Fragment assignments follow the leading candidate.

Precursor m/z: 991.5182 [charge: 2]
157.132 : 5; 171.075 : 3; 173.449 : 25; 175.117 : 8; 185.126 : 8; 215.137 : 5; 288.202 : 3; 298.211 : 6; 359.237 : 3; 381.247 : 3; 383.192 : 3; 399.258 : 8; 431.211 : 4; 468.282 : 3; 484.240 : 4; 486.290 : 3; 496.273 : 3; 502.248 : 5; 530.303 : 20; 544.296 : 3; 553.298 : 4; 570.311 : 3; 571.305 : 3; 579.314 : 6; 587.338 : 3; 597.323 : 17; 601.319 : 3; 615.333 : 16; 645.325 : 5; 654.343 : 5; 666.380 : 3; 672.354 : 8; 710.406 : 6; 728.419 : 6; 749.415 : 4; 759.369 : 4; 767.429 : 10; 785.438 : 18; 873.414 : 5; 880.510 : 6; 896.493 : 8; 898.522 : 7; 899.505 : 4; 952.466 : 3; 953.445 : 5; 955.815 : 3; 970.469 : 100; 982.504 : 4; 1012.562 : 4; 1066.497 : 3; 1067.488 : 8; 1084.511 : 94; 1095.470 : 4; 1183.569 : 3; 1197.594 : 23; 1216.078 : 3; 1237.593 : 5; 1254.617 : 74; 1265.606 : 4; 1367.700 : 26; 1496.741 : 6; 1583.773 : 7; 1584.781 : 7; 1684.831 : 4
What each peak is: y9 at 970.469 | y10 at 1084.511 | y12 at 1254.617 | y13 at 1367.700 | y11 at 1197.594 | y5 at 530.303 | b8 at 785.438 | b6-H2O at 597.323 | b6 at 615.333 | b8-H2O at 767.429 | b4 at 399.258 | b2 at 185.126 | y10-NH3 at 1067.488 | y1 at 175.117 | y15 isotope at 1584.781 | y15 at 1583.773 | b9 at 898.522 | y14 at 1496.741 | b3 at 298.211 | b7 at 728.419 | b7-H2O at 710.406 | b9-H2O at 880.510 | a2 at 157.132 | y12-NH3 at 1237.593 | int(LT) at 215.137 | y8 at 873.414 | y9-NH3 at 953.445 | y6 at 645.325 | y7 at 759.369 | int(LTSE) at 431.211 | y16 at 1684.831 | prec-H2O++ at 982.504 | b10 at 1012.562 | y2 at 288.202 | b5-H2O at 468.282 | b4-H2O at 381.247 | a6 at 587.338 | y3 at 359.237 | y10-H2O at 1066.497 | y9-H2O at 952.466 | b5 at 486.290
Ranked matches:
  AILTSELGINPNNDGNAIR (confidence 99%)
Mods: none
Error: -0.5 ppm
Share of listed intensity explained: 83%
Backbone bonds with an ion: 16 of 18
Protein: Ribosome-recycling factor (frr, C0D0F4)
Organism: [Clostridium] asparagiforme
Stretches of unproven order: A1-I2, G15-N16

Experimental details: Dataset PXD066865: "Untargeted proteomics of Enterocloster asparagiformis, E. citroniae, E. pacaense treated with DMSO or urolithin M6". Sample details: material: cell lysate; treatment: vehicle (DMSO); time: 4 h. Protease for the digest: trypsin. Analysis was carried out on Orbitrap Fusion.